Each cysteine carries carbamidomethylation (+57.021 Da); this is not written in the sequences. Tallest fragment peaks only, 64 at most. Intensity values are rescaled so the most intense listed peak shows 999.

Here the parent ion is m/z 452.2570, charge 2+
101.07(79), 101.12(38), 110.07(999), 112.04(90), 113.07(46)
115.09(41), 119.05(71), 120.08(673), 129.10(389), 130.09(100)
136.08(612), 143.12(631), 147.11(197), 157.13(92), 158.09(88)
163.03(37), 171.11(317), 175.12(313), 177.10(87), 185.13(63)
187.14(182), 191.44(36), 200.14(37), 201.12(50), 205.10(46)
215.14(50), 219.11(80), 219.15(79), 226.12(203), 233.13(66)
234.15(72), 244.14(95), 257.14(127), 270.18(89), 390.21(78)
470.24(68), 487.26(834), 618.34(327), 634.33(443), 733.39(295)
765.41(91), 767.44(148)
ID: GIVFPQSR
ID confidence: confident
Modified residues: none | Mass error: +2.3 ppm | Cleavages seen: 5 of 7
Interpreted peaks: imm. Q at 101.07 | imm. F at 120.08 | a(2) at 143.12 | y(1)-NH3 at 158.09 | b(2) at 171.11 | y(1) at 175.12 | internal-PQ at 226.12 | y(4)++ at 244.14 | b(3) at 270.18 | y(3) at 390.21 | y(4)-NH3 at 470.24 | y(4) at 487.26 | y(5) at 634.33 | y(6) at 733.39

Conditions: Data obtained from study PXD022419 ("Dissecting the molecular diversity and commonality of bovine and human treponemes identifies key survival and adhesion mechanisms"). The sample: organism: Treponema pedis; material: cell pellet. Proteins were subjected to digestion with trypsin. The data come from Q Exactive.